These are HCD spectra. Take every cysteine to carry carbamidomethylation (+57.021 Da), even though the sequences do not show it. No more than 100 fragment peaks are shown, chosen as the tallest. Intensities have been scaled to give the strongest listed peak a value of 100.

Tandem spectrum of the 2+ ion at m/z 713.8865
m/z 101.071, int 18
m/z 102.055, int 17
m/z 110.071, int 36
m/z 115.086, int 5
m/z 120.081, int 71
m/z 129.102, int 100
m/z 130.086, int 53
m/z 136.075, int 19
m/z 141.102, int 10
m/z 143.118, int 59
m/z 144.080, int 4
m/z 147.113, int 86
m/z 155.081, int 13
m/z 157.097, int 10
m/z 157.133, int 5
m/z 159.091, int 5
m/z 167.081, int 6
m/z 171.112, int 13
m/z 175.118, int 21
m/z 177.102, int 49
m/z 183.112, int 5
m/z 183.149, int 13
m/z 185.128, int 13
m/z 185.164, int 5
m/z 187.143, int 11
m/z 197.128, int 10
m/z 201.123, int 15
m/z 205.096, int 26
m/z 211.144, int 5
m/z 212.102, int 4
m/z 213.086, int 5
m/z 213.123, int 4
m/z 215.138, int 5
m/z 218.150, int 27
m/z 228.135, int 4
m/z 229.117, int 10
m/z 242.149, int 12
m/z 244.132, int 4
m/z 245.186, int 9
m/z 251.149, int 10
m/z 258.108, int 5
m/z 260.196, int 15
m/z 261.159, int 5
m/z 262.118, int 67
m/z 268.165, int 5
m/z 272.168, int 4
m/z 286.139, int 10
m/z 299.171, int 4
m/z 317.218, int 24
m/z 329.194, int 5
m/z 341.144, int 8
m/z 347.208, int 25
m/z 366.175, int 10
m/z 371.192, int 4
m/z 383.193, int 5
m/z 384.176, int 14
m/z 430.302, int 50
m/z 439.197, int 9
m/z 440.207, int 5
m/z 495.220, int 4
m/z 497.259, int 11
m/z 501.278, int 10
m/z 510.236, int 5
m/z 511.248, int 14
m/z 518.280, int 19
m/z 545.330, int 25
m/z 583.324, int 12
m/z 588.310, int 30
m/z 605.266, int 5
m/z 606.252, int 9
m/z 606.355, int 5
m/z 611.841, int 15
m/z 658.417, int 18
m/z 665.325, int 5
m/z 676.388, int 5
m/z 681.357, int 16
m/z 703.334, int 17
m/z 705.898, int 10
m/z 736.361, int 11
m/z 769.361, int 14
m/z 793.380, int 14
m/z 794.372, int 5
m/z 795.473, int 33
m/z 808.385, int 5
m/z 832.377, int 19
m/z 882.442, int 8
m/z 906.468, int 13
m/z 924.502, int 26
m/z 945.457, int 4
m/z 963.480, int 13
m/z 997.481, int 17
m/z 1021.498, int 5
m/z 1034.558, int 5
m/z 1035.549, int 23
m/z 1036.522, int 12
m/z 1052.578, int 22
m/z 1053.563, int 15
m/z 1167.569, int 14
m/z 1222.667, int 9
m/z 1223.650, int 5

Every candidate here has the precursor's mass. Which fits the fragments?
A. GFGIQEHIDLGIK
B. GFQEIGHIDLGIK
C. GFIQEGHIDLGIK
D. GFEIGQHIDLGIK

A
Matched b and y fragment ions: 18 for A, 14 for B, 14 for C and 14 for D.

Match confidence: 99%
Assigned peaks:
ion	m/z
immonium Q	101.071
immonium E	102.055
immonium H	110.071
immonium F	120.081
y1-H2O	129.102
y1-NH3	130.086
int GI-CO	143.118
y1	147.113
int GI	171.112
a2	177.102
int ID-CO	201.123
b2	205.096
int ID	229.117
int IQ	242.149
int HI	251.149
int QE	258.108
y2	260.196
b3	262.118
int DLG	286.139
int GIQ	299.171
y3	317.218
int HID	366.175
int IQE	371.192
y4	430.302
int EHID	495.220
y9-NH3(2+)	518.280
y5	545.330
y10(2+)	583.324
y11(2+)	611.841
y6	658.417
b7	769.361
y7	795.473
b8	882.442
y8	924.502
b9	997.481
y9-H2O	1034.558
y9-NH3	1035.549
y9	1052.578
b11	1167.569
y11	1222.667